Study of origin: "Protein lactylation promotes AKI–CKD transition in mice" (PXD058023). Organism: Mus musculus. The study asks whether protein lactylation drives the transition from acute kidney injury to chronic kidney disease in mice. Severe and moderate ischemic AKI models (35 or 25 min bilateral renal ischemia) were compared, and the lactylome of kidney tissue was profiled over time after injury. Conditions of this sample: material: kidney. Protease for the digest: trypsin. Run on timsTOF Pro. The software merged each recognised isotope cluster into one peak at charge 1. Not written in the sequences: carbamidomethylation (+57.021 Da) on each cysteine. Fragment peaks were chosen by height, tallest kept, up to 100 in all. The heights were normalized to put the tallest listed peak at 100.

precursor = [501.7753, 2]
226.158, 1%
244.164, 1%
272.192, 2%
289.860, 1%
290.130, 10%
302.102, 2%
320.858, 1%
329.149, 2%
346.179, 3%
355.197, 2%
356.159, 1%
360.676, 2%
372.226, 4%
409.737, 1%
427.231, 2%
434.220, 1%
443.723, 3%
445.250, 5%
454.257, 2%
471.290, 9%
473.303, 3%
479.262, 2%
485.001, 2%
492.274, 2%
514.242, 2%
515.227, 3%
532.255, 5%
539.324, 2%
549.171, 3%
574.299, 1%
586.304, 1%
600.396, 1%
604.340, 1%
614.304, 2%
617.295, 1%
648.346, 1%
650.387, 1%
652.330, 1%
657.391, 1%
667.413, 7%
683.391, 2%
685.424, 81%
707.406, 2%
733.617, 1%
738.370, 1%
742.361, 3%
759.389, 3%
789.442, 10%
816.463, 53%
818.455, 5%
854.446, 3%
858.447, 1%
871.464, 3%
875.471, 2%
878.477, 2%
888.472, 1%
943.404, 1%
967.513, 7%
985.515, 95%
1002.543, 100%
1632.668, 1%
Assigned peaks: y2 = 244.164, y3 = 372.226, y4 = 471.290, y5 = 685.424, y6 = 816.463, b3 = 532.255, b5 = 759.389, y3-NH3 = 355.197, b3-H2O = 514.242, b3-NH3 = 515.227, b4-NH3 = 614.304, b5-NH3 = 742.361, a2 = 290.130, precursor = 1002.543, MK[+86.0368]V internal = 445.250
Proposed sequence: WMK[+86.0368]VQPK, 90%
PTMs: hydroxyisobutyrylation on K3 | Elemental formula: C47H75N11O11S | Monoisotopic mass: 1001.5368 Da | Intensity explained: 59% | Bond coverage: 5 of 6 | Neutral mass: 1001.536 Da | Residues whose order the peaks leave open: P6-K7